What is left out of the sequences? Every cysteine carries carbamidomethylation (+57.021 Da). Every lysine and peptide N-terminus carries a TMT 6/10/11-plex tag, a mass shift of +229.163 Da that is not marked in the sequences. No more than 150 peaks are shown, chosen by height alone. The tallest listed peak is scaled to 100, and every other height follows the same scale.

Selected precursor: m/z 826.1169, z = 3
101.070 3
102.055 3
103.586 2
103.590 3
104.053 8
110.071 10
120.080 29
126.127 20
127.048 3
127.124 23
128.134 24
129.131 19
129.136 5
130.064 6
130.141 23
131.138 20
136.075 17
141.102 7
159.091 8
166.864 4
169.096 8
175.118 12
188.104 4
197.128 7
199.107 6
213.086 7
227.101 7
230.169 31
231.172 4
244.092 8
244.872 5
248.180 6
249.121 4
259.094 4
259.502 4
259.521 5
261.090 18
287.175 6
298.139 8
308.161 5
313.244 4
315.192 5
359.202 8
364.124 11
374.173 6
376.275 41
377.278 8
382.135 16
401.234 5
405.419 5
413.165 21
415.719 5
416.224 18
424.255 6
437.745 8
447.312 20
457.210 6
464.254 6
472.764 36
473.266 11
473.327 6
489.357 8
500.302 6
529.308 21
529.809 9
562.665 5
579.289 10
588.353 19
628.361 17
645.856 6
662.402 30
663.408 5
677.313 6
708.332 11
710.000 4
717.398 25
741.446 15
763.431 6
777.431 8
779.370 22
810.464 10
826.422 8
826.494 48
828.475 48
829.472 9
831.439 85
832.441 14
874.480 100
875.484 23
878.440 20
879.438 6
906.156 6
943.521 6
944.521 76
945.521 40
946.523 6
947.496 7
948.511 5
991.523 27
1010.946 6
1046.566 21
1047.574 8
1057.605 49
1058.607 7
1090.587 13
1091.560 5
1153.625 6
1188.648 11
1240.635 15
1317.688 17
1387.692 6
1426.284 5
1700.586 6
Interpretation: GTSLENLIMEITAPDSQAK
P(correct): 99%
Not ruled out: none close
Cleavages seen: 13 of 18 | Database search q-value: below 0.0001 | Taxon: Felis catus | Neutral mass: 2475.329 Da
Peak annotations: [(101.070, "Imm-Q"), (102.055, "Imm-E"), (104.053, "Imm-M"), (126.127, "reporter ion"), (127.124, "reporter ion"), (128.134, "reporter ion"), (129.131, "reporter ion"), (129.136, "reporter ion"), (130.141, "reporter ion"), (131.138, "reporter ion"), (141.102, "int(AP-CO)"), (169.096, "int(AP)"), (213.086, "int(PD)"), (230.169, "cleaved tag"), (231.172, "cleaved tag isotope"), (244.092, "int(EN)"), (261.090, "int(ME)"), (374.173, "int(IME)"), (376.275, "y1"), (377.278, "y1 isotope"), (437.745, "y6^2"), (447.312, "y2"), (464.254, "y7-H2O^2"), (588.353, "b4"), (662.402, "y4"), (663.408, "y4 isotope"), (717.398, "b5"), (777.431, "y5"), (831.439, "b6"), (832.441, "b6 isotope"), (874.480, "y6"), (875.484, "y6 isotope"), (944.521, "b7"), (945.521, "b7 isotope"), (946.523, "b7 2nd isotope"), (1046.566, "y8"), (1047.574, "y8 isotope"), (1057.605, "b8"), (1058.607, "b8 isotope"), (1188.648, "b9"), (1317.688, "b10")]

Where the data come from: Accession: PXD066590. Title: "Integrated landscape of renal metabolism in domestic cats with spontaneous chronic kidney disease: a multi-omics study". Source species: Felis catus. Proteins were subjected to digestion with trypsin. Measurements were performed with Orbitrap Fusion Lumos as the instrument.